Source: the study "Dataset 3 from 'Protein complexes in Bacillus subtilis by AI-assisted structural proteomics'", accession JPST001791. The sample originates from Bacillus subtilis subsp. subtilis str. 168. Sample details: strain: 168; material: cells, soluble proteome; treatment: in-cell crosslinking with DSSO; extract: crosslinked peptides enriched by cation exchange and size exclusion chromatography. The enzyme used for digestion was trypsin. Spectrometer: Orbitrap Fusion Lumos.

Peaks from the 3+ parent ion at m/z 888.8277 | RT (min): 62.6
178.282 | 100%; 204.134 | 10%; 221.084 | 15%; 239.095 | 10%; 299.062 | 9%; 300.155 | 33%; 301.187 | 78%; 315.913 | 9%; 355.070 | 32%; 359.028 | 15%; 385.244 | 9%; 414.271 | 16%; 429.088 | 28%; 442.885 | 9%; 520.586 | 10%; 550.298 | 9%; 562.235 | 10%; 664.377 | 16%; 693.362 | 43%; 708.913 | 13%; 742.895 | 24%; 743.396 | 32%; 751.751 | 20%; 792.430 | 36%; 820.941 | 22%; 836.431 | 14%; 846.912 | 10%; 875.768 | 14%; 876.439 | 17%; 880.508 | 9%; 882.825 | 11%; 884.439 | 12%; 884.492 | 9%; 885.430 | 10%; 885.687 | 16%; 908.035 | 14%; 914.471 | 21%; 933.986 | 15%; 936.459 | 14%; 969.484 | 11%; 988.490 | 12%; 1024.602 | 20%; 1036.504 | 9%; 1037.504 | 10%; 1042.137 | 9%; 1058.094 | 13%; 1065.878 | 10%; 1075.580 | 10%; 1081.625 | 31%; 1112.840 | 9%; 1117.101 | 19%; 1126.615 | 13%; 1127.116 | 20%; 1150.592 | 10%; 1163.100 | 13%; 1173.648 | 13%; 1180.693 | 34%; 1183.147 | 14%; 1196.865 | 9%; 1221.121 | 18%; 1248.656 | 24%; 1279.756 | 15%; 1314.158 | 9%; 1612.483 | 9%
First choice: LADLHSVDQGIVHVVGPELGLTLPGK
Match probability: 99%
PTMs: none
Molecular formula: C120H198N32O36
Calculated monoisotopic mass: 2663.4647 Da
Precursor mass error: -1.3 ppm
Bonds covered: 14 of 25
Protein match: 3-isopropylmalate dehydratase large subunit (leuC, P80858)
Protein positions: 97-122
Precursor neutral mass: 2663.461 Da
Order not shown by the fragments: L1-D3, S6-G10, I11-V12, P17-E18, L19-L21, G25-K26
Ions assigned:
- 204.134: y2
- 300.155: b3
- 301.187: y3
- 385.244: internal LGLT
- 414.271: y4
- 550.298: b5
- 693.362: b13^2+
- 708.913: y14^2+
- 742.895: b14^2+
- 743.396: b14^2+ iso1
- 792.430: b15^2+
- 820.941: b16^2+
- 882.825: prec-H2O^3+
- 933.986: b18^2+
- 1024.602: y10
- 1036.504: b10
- 1037.504: b10 iso1
- 1058.094: y21^2+
- 1075.580: b21^2+
- 1081.625: y11
- 1117.101: b22-H2O^2+
- 1126.615: y22^2+
- 1127.116: y22^2+ iso1
- 1173.648: b23-H2O^2+
- 1180.693: y12
- 1248.656: b12
- 1279.756: y13